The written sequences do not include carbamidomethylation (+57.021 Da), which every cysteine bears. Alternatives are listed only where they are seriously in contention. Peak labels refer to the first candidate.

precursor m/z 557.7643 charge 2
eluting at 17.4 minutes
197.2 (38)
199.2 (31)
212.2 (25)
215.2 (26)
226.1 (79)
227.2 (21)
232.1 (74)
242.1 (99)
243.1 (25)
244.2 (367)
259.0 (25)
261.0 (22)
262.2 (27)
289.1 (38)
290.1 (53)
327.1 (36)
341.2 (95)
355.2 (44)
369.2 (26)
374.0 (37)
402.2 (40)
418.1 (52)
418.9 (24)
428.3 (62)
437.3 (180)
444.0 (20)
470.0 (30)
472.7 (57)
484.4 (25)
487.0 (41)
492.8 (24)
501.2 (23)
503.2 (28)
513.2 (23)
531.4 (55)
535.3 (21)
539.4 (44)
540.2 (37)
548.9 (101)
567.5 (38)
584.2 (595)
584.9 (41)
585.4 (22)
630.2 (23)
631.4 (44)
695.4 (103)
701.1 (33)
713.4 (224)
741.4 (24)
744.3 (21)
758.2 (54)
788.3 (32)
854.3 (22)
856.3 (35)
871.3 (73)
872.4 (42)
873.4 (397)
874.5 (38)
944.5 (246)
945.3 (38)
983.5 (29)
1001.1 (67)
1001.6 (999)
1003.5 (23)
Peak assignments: 1001.6 y9, 584.2 y5, 873.4 y7, 244.2 y2, 944.5 y8, 713.4 y6, 437.3 y7^2+, 695.4 y6-18, 548.9 prec-18^2+, 242.1 b3, 871.3 b8, 531.4 b5, 355.2 y3-18, 872.4 b8 M+1, 402.2 b4, 874.5 y7 M+1, 945.3 y8 M+1, 983.5 y9-18, 503.2 a5, 513.2 b5-18, 854.3 b8-17
Possible identities: {"IGACEPNEPK": "confident, 99%"}
Chemical formula: C46H75N13O17S | Calculated mass: 1113.5125 Da | Mass error: +1.4 ppm | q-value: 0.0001 | Protein: ATP-dependent RNA helicase DHX29 (Dhx29, Q6PGC1) | Position in protein: 1055-1064 | Organism: Mus musculus

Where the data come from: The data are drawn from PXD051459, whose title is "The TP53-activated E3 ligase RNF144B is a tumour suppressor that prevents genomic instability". The sample material stems from Mus musculus. Experimental condition: material: oncogene-expressing (E1A, HRas G12V) mouse embryonic fibroblasts; genotype: control shRNA (Renilla); medium: DMEM with 10% FBS. The enzyme used for digestion was trypsin. Tandem mass spectra were obtained on Orbitrap Eclipse by means of HCD fragmentation. The fragment scans are low resolution (about ±0.5 m/z).